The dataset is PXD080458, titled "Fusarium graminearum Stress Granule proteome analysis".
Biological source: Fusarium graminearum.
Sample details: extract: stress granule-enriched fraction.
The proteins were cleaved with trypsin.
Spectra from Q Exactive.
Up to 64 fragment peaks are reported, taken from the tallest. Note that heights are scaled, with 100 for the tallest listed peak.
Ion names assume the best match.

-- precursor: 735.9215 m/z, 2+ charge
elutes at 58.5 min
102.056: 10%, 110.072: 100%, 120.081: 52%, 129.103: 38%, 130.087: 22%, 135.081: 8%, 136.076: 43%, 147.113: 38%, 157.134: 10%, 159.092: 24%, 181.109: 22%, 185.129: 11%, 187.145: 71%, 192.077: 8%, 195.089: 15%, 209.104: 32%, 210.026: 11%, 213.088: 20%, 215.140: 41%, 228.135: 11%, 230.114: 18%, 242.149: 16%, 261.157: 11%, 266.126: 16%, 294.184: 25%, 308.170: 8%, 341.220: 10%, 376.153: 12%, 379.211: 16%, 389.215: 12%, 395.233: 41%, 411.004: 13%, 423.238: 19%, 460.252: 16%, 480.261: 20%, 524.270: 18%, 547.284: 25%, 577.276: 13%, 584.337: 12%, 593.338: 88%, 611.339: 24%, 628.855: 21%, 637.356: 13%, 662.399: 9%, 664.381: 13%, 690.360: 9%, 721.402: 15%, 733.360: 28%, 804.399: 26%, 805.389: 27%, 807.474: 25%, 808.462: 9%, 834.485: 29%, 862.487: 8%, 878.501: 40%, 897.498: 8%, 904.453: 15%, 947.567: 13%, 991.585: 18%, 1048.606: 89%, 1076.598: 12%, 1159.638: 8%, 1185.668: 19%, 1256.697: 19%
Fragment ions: 147.113 -> y1 +K; 294.184 -> y2 +F; 395.233 -> y3 +T; 524.270 -> y4 +E; 637.356 -> y5 +L; 807.474 -> y7 +GL; 878.501 -> y8 +A; 991.585 -> y9 +L; 1048.606 -> y10 +G; 1185.668 -> y11 +H; 1256.697 -> y12 +A; 628.855 -> y12++; 215.140 -> b2 +TI; 423.238 -> b4 +AH; 480.261 -> b5 +G; 593.338 -> b6 +L; 664.381 -> b7 +A; 721.402 -> b8 +G; 834.485 -> b9 +L; 947.567 -> b10 +L; 1076.598 -> b11 +E; 129.103 -> y1-H2O; 130.087 -> y1-NH3; 584.337 -> y11-H2O++; 1159.638 -> b12-H2O; 187.145 -> a2; 157.134 -> IA-CO internal; 181.109 -> AH-CO internal; 185.129 -> IA internal; 195.089 -> HG internal; 209.104 -> AH internal; 242.149 -> GLA internal; 266.126 -> AHG internal; 308.170 -> HGL internal; 379.211 -> IAHG internal; 102.056 -> immonium E; 110.072 -> immonium H; 120.081 -> immonium F
Assignment: TIAHGLAGLLETFK [very high, 99%]
Modified residues: none | Chemical formula: C68H111N17O19 | Theoretical neutral mass: 1469.8242 Da | Error: +2.9 ppm | Bond coverage: 12 of 13 | Neutral mass: 1469.828 Da